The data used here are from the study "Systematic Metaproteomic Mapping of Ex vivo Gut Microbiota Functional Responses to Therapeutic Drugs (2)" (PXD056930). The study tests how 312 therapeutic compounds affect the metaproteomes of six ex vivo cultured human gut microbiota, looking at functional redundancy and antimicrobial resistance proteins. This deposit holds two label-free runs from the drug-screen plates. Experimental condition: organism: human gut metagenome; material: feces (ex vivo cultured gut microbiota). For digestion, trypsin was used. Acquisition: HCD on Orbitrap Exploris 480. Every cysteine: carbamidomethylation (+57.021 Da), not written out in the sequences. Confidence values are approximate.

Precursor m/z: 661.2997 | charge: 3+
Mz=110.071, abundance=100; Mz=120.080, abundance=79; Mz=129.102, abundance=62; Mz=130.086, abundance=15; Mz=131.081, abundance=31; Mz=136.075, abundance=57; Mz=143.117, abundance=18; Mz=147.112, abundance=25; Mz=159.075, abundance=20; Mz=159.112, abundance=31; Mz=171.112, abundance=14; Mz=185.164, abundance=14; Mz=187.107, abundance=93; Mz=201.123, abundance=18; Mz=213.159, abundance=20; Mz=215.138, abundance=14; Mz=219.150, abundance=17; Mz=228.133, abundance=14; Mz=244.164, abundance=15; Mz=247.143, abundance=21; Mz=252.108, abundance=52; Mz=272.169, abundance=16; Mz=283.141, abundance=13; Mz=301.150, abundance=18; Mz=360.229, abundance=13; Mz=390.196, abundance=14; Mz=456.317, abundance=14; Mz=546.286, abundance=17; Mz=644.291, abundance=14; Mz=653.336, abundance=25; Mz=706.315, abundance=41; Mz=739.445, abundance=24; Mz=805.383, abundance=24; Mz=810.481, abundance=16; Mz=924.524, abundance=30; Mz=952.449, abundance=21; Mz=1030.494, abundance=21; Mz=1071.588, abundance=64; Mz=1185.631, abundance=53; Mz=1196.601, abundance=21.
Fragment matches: 120.080 (Imm-F) | 129.102 (y_1-18) | 130.086 (y_1-17) | 131.081 (a_2) | 147.112 (y_1) | 159.075 (b_2) | 228.133 (a_3) | 390.196 (y_3) | 546.286 (y_5) | 706.315 (y_6) | 805.383 (y_7) | 952.449 (y_8)
Hits:
* SAPSKDDTPMFVCGVNEK, probability 90%
Formula: C83H132N22O30S2 | Calculated monoisotopic mass: 1980.8921 Da | Precursor error: -7.5 ppm | Explained intensity: 31% | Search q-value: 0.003 | Cleavage: one end was not made by the enzyme | Order taken from the database: S1-A2, P3-M10, G14-V15, N16-E17